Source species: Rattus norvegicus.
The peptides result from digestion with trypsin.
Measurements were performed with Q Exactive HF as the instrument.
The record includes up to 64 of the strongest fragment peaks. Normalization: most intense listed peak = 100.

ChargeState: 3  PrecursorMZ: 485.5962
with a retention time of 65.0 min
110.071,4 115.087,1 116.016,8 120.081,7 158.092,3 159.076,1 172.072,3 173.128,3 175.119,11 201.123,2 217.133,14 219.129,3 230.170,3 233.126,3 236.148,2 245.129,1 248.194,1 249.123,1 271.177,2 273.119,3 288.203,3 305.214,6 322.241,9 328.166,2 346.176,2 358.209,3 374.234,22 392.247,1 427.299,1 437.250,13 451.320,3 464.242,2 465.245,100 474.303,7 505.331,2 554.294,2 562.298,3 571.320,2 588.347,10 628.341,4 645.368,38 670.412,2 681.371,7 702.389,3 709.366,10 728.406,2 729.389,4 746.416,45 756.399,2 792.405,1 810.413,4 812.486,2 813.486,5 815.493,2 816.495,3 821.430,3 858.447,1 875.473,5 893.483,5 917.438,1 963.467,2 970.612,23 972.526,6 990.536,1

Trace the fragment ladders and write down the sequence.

The precursor has m/z 485.5962 and charge 3+, which gives a neutral mass of 1453.767 Da.

y ions read from the C-terminal end; the starting point is water plus a proton (19.018):
y1 175.119: +156.101 = R
y2 288.203: +113.084 = L/I
y4 474.303: +186.100 = a mass that would fit S + V
y5 588.347: +114.044 = N
y6 645.368: +57.021 = G
y7 746.416: +101.048 = T
y8 893.483: +147.067 = F
y9 990.536: +97.053 = P
From the last y ion up to MH+: 464.24 = C(+57.02) with the terminal +304.21

b-ion series, N-terminus onward, starting at 1.007 (a proton):
b1 465.245: +464.238 = C(+57.02) with the terminal +304.21
b2 562.298: +97.053 = P
b3 709.366: +147.068 = F
b4 810.413: +101.047 = T

These steps get as far as (+304.21)-C(+57.02)PFTGN<gap 186.100>LR, leaving the gaps open. L = Leu or Ile.

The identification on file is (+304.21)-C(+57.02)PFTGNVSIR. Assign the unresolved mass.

186.100: VS, 186.100 by calculation
Its calculated mass is 1453.767 Da, and the precursor gives 1453.767.

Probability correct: 99%
Interpreted peaks:
120.081: imm. F
158.092: y(1)-17
159.076: internal TG
172.072: internal GN
173.128: internal SI-28
175.119: y(1)
201.123: internal SI
217.133: internal PF-28
245.129: internal PF
249.123: internal FT
271.177: y(2)-17
273.119: internal TGN
288.203: y(2)
305.214: whole tag
328.166: internal PFT-18
346.176: internal PFT
358.209: y(3)-17
437.250: a(1)
465.245: b(1)
474.303: y(4)
562.298: b(2)
571.320: y(5)-17
588.347: y(5)
628.341: y(6)-17
645.368: y(6)
681.371: a(3)
709.366: b(3)
728.406: y(7)-18
729.389: y(7)-17
746.416: y(7)
792.405: b(4)-18
810.413: b(4)
875.473: y(8)-18
893.483: y(8)
963.467: b(6)-18
972.526: y(9)-18
990.536: y(9)